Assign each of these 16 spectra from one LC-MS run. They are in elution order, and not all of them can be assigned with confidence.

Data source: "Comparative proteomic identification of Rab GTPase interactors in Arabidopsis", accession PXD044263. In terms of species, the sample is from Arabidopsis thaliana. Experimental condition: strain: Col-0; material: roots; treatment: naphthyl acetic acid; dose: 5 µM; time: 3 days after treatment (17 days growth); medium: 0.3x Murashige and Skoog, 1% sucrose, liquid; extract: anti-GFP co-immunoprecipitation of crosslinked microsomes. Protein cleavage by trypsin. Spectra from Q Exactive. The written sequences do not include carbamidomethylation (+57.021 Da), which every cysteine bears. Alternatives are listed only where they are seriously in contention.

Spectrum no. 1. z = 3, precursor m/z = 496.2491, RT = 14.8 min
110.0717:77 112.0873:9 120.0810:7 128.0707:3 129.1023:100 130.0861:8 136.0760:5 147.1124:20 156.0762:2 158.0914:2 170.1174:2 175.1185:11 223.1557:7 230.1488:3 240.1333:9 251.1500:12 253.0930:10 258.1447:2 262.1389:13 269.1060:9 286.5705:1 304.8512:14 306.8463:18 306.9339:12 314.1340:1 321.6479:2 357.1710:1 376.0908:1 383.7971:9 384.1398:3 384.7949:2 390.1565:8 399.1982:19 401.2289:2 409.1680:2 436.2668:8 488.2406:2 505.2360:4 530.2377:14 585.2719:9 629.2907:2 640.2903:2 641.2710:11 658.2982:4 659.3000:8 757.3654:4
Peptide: TKKEENVQMHDK [very strong]
PTMs: none
Formula: C61H103N19O22S
Explained intensity: 58%
Precursor neutral mass: 1485.725 Da
Ions assigned: y1 147.11 | y2 262.14 | y3 399.20 | y4 530.24 | y5 658.30 | y6 757.37 | y10^2 629.29 | b2 230.15 | y1-H2O 129.10 | y1-NH3 130.09 | y5-H2O 640.29 | y5-NH3 641.27 | b6-NH3^2 357.17 | immonium H 110.07

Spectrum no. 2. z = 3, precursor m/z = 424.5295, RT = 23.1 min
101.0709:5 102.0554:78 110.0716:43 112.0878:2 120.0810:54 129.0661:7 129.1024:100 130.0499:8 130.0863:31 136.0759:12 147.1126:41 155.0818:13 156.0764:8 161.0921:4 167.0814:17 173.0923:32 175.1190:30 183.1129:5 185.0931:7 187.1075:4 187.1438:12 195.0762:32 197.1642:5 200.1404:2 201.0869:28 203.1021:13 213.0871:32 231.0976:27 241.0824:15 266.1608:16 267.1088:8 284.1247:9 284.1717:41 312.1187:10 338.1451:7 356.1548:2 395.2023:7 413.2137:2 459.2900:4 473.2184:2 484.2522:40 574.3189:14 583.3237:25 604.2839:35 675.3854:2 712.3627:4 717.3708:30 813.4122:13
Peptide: EEAETEVAEHK [very strong]
PTMs: none
Formula: C52H82N14O23
Explained intensity: 61%
Precursor neutral mass: 1270.567 Da
Ions assigned: y1 147.11 | y2 284.17 | y3 413.21 | y4 484.25 | y5 583.32 | y6 712.36 | y7 813.41 | y1-H2O 129.10 | y1-NH3 130.09 | y2-H2O 266.16 | y3-H2O 395.20 | b2-H2O 241.08 | b3-H2O 312.12 | a1 102.06 | a2 231.10 | int EA-CO 173.09 | int EA 201.09 | int EH 267.11 | int AEH 338.15 | immonium H 110.07

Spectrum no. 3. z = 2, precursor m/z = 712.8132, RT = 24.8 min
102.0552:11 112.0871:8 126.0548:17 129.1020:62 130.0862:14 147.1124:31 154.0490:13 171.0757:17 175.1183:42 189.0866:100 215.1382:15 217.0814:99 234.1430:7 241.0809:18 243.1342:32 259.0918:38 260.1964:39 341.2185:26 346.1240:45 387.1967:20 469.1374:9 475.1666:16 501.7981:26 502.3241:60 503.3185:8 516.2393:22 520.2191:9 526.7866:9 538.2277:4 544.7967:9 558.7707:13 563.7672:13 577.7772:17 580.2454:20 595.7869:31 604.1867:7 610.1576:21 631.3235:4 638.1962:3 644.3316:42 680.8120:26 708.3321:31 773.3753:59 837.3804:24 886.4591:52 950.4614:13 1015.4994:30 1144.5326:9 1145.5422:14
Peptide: SEEELEKEM[Oxidation]ER [very strong]
PTMs: oxidation on M9
Formula: C56H93N15O26S
Explained intensity: 53%
Precursor neutral mass: 1423.612 Da
Ions assigned: y1 175.12 | y4 580.25 | y5 708.33 | y6 837.38 | y7 950.46 | b2 217.08 | b3 346.12 | b4 475.17 | y3-CH4SO 387.20 | y4-CH4SO 516.24 | y5-CH4SO 644.33 | y6-CH4SO 773.38 | y7-CH4SO 886.46 | y8-CH4SO 1015.50 | a2 189.09 | p-CH4SO^2 680.81 | immonium E 102.06 | immonium R-NH3 112.09

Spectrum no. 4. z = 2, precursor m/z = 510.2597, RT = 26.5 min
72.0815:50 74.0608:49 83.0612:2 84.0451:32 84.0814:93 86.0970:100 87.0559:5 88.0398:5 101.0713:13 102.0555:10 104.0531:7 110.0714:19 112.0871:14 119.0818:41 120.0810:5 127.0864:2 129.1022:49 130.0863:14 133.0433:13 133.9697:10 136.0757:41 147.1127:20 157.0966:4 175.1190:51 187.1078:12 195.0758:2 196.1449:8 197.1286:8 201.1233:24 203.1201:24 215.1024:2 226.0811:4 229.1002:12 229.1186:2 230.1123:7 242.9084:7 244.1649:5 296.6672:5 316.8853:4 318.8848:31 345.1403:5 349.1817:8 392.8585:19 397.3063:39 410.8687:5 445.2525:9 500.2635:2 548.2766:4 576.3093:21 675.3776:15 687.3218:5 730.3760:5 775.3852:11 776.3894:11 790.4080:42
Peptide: TQDVNISSR [very strong]
PTMs: none
Formula: C40H70N14O17
Explained intensity: 41%
Precursor neutral mass: 1018.505 Da
Ions assigned: y1 175.12 | y3 349.18 | y5 576.31 | y6 675.38 | y7 790.41 | b2 230.11 | b3 345.14 | a1 74.06 | immonium V 72.08 | immonium Q-NH3 84.05 | immonium L/I 86.10 | immonium N 87.06 | immonium D 88.04 | immonium Q 101.07 | immonium R-NH3 112.09

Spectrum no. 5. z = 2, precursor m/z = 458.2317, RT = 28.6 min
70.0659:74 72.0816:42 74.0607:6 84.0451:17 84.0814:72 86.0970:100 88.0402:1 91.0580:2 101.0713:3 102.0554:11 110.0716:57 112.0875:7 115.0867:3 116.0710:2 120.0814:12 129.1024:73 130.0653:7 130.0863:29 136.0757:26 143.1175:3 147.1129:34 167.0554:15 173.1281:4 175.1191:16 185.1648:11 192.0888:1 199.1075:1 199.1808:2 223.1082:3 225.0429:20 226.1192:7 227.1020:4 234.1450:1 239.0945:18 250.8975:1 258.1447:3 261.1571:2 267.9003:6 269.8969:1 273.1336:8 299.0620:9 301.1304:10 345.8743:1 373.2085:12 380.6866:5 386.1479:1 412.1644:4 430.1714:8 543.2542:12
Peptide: HYELPEK [moderate]
Precursor neutral mass: 914.449 Da
Ions assigned: y1 147.11 | y3 373.21 | b2 301.13 | b3 430.17 | b4 543.25 | y1-H2O 129.10 | y1-NH3 130.09 | y2-H2O 258.14 | b3-H2O 412.16 | a2 273.13 | int PE-CO 199.11 | int PE 227.10 | immonium P 70.07 | immonium E-H2O 84.05 | immonium K-NH3 84.08 | immonium L/I 86.10 | immonium E 102.06 | immonium H 110.07 | immonium Y 136.08

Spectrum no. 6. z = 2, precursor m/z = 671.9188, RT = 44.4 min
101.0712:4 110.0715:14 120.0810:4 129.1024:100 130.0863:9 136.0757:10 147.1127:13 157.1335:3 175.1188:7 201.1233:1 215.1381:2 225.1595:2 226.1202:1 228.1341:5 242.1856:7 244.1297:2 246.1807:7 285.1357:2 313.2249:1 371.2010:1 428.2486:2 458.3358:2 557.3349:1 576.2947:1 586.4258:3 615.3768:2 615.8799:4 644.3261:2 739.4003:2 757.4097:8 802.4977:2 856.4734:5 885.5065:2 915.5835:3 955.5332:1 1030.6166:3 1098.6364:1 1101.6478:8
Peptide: LKADLTDKLVVK [very strong]
PTMs: none
Formula: C61H111N15O18
Explained intensity: 71%
Precursor neutral mass: 1341.823 Da
Ions assigned: y1 147.11 | y2 246.18 | y4 458.34 | y5 586.43 | y7 802.50 | y8 915.58 | y9 1030.62 | y10 1101.65 | y11^2 615.38 | b2 242.19 | b3 313.22 | b4 428.25 | b7 757.41 | b8 885.51 | y1-H2O 129.10 | y1-NH3 130.09 | b2-NH3 225.16 | b7-H2O 739.40

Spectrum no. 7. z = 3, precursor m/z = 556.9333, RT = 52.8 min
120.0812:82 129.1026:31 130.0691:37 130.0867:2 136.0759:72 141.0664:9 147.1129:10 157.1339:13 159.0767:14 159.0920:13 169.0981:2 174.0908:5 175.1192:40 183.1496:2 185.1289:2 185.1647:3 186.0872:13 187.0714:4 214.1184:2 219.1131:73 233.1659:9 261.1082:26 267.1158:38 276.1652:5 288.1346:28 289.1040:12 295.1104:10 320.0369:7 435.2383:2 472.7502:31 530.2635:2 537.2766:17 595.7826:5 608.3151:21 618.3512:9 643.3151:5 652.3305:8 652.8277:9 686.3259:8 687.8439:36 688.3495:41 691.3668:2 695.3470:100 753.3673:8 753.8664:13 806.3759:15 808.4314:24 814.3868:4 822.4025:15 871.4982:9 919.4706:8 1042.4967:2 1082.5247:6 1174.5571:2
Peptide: YMALMDLQERNER [very strong]
PTMs: none
Formula: C69H113N21O23S2
Explained intensity: 34%
Precursor neutral mass: 1667.778 Da
Ions assigned: y1 175.12 | y7^2 472.75 | y8^2 530.26 | y9^2 595.78 | y10^2 652.33 | y11^2 687.84 | y12^2 753.37 | b2 295.11 | y5-NH3 686.33 | y6-NH3 814.39 | y8-NH3 1042.50 | y10-H2O^2 643.32 | a2 267.12 | immonium Y 136.08 | y10^2 iso1 652.83 | y11^2 iso1 688.35 | y12^2 iso1 753.87

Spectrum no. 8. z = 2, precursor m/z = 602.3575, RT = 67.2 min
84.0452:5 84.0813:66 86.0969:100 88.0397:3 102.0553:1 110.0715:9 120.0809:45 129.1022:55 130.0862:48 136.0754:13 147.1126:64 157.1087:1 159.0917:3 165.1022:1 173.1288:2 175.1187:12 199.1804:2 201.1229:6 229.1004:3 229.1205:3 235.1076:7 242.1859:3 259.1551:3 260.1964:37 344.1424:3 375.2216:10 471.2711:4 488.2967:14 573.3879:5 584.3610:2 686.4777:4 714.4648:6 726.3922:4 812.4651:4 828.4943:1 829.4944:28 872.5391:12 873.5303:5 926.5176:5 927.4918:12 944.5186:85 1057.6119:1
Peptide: RFALLLDDLK [very strong]
PTMs: none
Formula: C56H94N14O15
Explained intensity: 84%
Precursor neutral mass: 1202.700 Da
Ions assigned: y1 147.11 | y2 260.20 | y3 375.22 | b4 488.30 | b6 714.46 | b7 829.49 | b8 944.52 | b9 1057.61 | y1-H2O 129.10 | y1-NH3 130.09 | y2-H2O 242.19 | b4-NH3 471.27 | b7-NH3 812.47 | b8-NH3 927.49 | int LDD 344.14 | immonium K-NH3 84.08 | immonium L/I 86.10 | immonium D 88.04 | immonium F 120.08

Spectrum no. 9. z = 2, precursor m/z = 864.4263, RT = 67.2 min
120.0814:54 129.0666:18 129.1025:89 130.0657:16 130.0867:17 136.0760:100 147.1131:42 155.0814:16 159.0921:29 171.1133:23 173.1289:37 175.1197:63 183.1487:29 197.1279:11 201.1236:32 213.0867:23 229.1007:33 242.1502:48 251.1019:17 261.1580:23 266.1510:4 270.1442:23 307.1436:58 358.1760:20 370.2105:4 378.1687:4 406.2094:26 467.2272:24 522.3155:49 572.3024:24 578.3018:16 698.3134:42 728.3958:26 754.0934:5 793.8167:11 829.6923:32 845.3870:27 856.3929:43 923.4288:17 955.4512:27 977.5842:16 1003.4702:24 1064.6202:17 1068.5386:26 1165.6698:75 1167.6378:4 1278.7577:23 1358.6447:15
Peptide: AGLQAGNLSAFYEVCK [very strong]
PTMs: only the fixed ones
Formula: C76H118N20O24S
Explained intensity: 40%
Precursor neutral mass: 1726.838 Da
Ions assigned: y1 147.11 | y2 307.14 | y3 406.21 | y5 698.31 | y6 845.39 | y8 1003.47 | y12 1358.64 | b2 129.07 | b3 242.15 | b4 370.21 | y1-H2O 129.10 | y1-NH3 130.09 | immonium F 120.08 | immonium Y 136.08

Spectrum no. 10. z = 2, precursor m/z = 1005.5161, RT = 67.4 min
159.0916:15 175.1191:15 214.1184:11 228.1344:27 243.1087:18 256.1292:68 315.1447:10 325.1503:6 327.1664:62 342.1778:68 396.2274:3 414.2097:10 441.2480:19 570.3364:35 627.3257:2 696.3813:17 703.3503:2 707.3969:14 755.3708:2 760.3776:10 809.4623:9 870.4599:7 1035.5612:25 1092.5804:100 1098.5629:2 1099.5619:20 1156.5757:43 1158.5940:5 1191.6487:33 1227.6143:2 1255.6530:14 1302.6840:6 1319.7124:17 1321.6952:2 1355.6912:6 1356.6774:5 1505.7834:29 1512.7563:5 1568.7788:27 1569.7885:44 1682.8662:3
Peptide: VNQVWQVGPELGPGGM[Oxidation]IGR [very strong]
PTMs: oxidation on M16
Formula: C88H140N26O26S
Explained intensity: 61%
Precursor neutral mass: 2009.018 Da
Ions assigned: y1 175.12 | y7 703.35 | y8 760.38 | y11 1099.56 | y12 1156.58 | y13 1255.65 | y15 1569.79 | b2 214.12 | b3 342.18 | b4 441.25 | b5 627.33 | y8-CH4SO 696.38 | y9-CH4SO 809.46 | y11-CH4SO 1035.56 | y12-CH4SO 1092.58 | y13-CH4SO 1191.65 | y14-CH4SO 1319.71 | y15-CH4SO 1505.78 | b3-NH3 325.15 | immonium W 159.09

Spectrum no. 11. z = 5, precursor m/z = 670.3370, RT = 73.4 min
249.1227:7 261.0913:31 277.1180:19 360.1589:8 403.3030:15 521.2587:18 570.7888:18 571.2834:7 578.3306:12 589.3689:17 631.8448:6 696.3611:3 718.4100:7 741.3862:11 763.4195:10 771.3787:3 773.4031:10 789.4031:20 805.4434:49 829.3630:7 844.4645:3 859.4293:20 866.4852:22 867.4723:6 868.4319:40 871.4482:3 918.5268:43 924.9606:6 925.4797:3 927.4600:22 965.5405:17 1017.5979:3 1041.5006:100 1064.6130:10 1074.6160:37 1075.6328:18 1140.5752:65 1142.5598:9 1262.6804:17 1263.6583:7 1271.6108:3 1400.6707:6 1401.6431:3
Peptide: VLVHEYEGNVMEVIGTGEEGMGVISEADKKK [very strong]
PTMs: none
Formula: C144H235N37O50S2
Explained intensity: 75%
Precursor neutral mass: 3346.649 Da
Ions assigned: y3 403.30 | y5 589.37 | y6 718.41 | y7 805.44 | y8 918.53 | y9 1017.60 | y10 1074.62 | y12 1262.68 | y12^2 631.84 | y13^2 696.36 | y15^2 789.40 | y17^2 868.43 | b5 578.33 | b8 927.46 | b9 1041.50 | b9^2 521.26 | b10 1140.58 | b10^2 570.79 | b11 1271.61 | y17-H2O^2 859.43 | int ME 261.09 | int VME 360.16

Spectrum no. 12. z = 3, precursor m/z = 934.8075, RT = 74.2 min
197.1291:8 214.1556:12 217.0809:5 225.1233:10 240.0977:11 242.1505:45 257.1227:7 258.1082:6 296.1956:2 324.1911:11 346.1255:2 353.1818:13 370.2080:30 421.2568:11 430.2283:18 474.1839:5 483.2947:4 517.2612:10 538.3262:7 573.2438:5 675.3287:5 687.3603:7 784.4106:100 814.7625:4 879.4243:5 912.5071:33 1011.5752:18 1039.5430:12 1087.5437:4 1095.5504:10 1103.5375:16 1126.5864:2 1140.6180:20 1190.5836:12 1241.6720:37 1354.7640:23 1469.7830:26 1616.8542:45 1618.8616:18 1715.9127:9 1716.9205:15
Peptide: LQQLMSEEQVFDLTEVKPHEFVR [very strong]
PTMs: none
Formula: C125H196N32O39S
Explained intensity: 77%
Precursor neutral mass: 2801.401 Da
Ions assigned: y3 421.26 | y5 687.36 | y6 784.41 | y7 912.51 | y8 1011.58 | y9 1140.62 | y10 1241.67 | y11 1354.76 | y12 1469.78 | y13 1616.85 | y14 1715.91 | b2 242.15 | b3 370.21 | b4 483.29 | b2-NH3 225.12 | b3-NH3 353.18 | a2 214.16 | int SE 217.08 | int EQ-H2O 240.10 | int QQ 257.12 | int EQ 258.11 | int SEE 346.13 | int SEEQ 474.18 | y14 iso1 1716.92

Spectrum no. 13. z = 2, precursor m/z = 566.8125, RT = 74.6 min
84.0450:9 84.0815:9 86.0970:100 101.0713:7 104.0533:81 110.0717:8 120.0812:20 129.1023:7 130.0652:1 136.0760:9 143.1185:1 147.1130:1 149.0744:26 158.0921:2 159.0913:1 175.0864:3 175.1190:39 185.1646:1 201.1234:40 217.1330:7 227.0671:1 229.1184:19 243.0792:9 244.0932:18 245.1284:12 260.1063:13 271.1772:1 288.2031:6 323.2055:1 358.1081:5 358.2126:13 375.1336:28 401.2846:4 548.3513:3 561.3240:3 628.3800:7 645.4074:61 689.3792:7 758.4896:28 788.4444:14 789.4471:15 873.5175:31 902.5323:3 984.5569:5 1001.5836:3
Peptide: MQDLPFLLR [very strong]
PTMs: none
Formula: C52H85N13O13S
Explained intensity: 83%
Precursor neutral mass: 1131.610 Da
Ions assigned: y1 175.12 | y2 288.20 | y3 401.28 | y4 548.35 | y5 645.41 | y5^2 323.21 | y6 758.49 | y7 873.52 | y8 1001.58 | b2 260.11 | b3 375.13 | y1-NH3 158.09 | y2-NH3 271.18 | y5-NH3 628.38 | y8-NH3 984.56 | b2-NH3 243.08 | b3-NH3 358.11 | int DL-CO 201.12 | int PF-CO 217.13 | int DL 229.12 | int QD 244.09 | int PF 245.13 | int LPF 358.21 | immonium Q-NH3 84.05 | immonium L/I 86.10 | immonium Q 101.07 | immonium M 104.05 | immonium F 120.08

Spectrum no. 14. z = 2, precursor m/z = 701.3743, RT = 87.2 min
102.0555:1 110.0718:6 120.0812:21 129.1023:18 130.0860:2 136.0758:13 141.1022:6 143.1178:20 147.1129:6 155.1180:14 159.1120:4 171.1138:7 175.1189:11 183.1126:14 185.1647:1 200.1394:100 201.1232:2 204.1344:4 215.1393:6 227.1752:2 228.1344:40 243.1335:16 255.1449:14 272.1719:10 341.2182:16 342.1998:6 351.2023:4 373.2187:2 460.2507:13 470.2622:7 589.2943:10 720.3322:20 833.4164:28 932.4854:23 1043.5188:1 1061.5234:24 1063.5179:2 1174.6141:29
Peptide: NILEVLMESTPR [very strong]
PTMs: none
Formula: C60H104N16O20S
Explained intensity: 72%
Precursor neutral mass: 1400.734 Da
Ions assigned: y1 175.12 | y2 272.17 | y3 373.22 | y4 460.25 | y5 589.29 | y6 720.33 | y7 833.42 | y8 932.49 | y9 1061.52 | y10 1174.61 | b2 228.13 | b3 341.22 | b4 470.26 | y2-NH3 255.14 | y9-H2O 1043.52 | a2 200.14 | int LE-CO 215.14 | int IL 227.18 | int LE 243.13 | int LEV 342.20 | immonium E 102.06

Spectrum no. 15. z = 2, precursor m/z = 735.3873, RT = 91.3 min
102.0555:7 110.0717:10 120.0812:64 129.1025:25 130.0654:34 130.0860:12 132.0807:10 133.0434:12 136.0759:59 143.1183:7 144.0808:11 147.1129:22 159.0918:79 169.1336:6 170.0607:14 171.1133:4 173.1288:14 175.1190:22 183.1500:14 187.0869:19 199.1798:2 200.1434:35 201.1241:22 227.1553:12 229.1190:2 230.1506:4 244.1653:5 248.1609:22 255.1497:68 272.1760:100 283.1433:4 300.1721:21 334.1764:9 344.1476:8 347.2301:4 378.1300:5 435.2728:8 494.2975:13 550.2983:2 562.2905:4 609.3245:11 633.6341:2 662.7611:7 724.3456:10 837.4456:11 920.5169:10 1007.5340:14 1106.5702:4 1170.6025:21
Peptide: WLYGILDDFVTK [very strong]
PTMs: none
Formula: C72H104N14O19
Explained intensity: 64%
Precursor neutral mass: 1468.760 Da
Ions assigned: y1 147.11 | y2 248.16 | y3 347.23 | y4 494.30 | y5 609.32 | y6 724.35 | y7 837.45 | y9 1007.53 | y10 1170.60 | b2 300.17 | y1-H2O 129.10 | y1-NH3 130.09 | y2-H2O 230.15 | a2 272.18 | int GI-CO 143.12 | int GI 171.11 | int VT-CO 173.13 | int VT 201.12 | int LD 229.12 | int LYG 334.18 | int LDD 344.15 | int DDF 378.13 | immonium F 120.08 | immonium Y 136.08 | immonium W 159.09

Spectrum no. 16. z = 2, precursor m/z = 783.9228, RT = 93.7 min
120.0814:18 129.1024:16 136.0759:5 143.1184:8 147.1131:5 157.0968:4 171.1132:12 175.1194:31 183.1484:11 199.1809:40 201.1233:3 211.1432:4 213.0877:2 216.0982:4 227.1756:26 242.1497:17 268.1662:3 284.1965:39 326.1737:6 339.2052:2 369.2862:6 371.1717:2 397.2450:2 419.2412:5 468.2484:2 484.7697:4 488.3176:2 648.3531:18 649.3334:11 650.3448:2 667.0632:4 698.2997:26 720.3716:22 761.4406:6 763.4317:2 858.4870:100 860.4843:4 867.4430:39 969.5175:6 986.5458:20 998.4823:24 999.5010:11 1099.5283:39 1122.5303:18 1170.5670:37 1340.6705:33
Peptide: LLGLATMFATEMIR [very strong]
PTMs: none
Formula: C70H119N17O19S2
Explained intensity: 57%
Precursor neutral mass: 1565.831 Da
Ions assigned: y1 175.12 | y3 419.24 | y5 649.33 | y6 720.37 | y7 867.44 | y8 998.48 | y9 1099.53 | y10 1170.57 | y12 1340.67 | b2 227.18 | b3 284.20 | a2 199.18 | int LG-CO 143.12 | int LG 171.11 | int GLA 242.15 | immonium F 120.08